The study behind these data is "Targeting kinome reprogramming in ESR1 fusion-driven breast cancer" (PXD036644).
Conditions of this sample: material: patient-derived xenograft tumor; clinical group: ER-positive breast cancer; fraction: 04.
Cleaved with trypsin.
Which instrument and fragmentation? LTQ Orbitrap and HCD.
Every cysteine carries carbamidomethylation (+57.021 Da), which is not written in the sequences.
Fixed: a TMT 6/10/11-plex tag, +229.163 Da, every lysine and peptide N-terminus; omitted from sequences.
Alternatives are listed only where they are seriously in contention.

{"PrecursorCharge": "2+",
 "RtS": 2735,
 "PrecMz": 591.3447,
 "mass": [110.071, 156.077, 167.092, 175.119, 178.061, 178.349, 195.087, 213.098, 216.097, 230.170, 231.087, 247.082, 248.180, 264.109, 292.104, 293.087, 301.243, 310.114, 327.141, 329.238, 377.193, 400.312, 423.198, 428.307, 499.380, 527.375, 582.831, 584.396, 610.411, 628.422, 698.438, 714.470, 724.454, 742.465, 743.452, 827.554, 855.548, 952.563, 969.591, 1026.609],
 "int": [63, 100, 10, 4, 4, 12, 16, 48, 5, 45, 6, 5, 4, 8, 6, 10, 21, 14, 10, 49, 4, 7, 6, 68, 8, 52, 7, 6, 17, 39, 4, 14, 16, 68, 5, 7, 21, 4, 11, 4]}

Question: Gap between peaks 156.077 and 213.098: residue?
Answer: Here the gap is 57.021, a match for glycine (G) with its residue mass of 57.021.

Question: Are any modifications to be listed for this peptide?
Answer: The answer is no.

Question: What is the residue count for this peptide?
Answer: Residues: 9.

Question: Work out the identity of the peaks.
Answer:
  156.077 y1 +H
  213.098 y2 +G
  327.141 y3 +N
  329.238 b1 +V
  428.307 b2 +V
  527.375 b3 +V
  628.422 b4 +T
  742.465 b5 +N
  855.548 b6 +L
  969.591 b7 +N
  1026.609 b8 +G
  195.087 y2-H2O
  310.114 y3-NH3
  423.198 y4-NH3
  610.411 b4-H2O
  724.454 b5-H2O
  952.563 b7-NH3
  301.243 a1
  400.312 a2
  499.380 a3
  714.470 a5
  827.554 a6
  582.831 prec-NH3++
  216.097 internal TN
  110.071 imm. H
  230.170 cleaved tag

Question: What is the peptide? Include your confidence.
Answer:
1. VVVTNLNGH	99%

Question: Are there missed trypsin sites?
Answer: No, none.

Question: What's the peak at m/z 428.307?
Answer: m/z 428.307 represents b2, namely the first 2 residues (VV), charge 1+.

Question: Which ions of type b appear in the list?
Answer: b1, b2, b3, b4, b5, b6, b7 and b8.